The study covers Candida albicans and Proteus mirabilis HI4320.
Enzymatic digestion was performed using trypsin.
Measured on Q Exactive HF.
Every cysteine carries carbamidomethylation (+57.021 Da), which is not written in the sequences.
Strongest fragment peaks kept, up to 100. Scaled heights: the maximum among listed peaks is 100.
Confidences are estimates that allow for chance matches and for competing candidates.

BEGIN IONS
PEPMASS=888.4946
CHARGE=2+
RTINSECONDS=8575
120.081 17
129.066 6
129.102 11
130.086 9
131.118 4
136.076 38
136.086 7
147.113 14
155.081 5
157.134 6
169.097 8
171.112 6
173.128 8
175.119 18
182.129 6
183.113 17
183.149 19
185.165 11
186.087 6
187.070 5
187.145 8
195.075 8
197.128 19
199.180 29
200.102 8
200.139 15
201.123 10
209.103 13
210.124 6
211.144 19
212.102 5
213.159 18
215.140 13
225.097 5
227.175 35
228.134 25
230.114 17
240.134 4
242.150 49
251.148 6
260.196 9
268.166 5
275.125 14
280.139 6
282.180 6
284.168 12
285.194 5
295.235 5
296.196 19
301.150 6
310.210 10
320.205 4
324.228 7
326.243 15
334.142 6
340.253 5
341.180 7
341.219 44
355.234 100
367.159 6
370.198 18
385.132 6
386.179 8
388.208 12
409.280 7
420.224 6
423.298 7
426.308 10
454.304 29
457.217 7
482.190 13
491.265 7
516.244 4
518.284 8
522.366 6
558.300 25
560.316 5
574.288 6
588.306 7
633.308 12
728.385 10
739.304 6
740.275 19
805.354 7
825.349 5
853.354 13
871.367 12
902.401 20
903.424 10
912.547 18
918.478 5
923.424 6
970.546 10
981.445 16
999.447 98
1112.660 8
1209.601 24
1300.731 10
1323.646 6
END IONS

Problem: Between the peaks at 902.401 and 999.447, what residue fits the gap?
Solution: The peaks are 97.046 apart, matching proline (P) with residue mass 97.053.

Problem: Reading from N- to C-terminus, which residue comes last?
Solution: Lysine (K).

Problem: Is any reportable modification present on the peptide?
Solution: Nope.

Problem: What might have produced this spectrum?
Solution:
1. ILQVLPLPPGDDEELK, 99%

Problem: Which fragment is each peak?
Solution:
- y1-H2O, 129.10
- y1-NH3, 130.09
- y1, 147.11
- a2, 199.18
- b2, 227.18
- y2, 260.20
- int. VLP, 310.21
- int. LPL, 324.23
- int. LQV, 341.22
- b3, 355.23
- int. PPGD, 367.16
- int. PGDD, 385.13
- int. VLPL, 423.30
- a4, 426.31
- b4, 454.30
- int. PPGDD, 482.19
- y4, 518.28
- y5, 633.31
- y7, 805.35
- y8, 902.40
- y9-H2O, 981.45
- y9, 999.45
- y11, 1209.60

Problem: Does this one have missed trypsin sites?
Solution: No missed cleavages.

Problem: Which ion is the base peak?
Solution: The ion b3 accounts for m/z 355.234: the first 3 residues (ILQ), charge 1+.

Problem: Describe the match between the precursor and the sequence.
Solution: Calculated m/z: 888.4931; error: +1.7 ppm.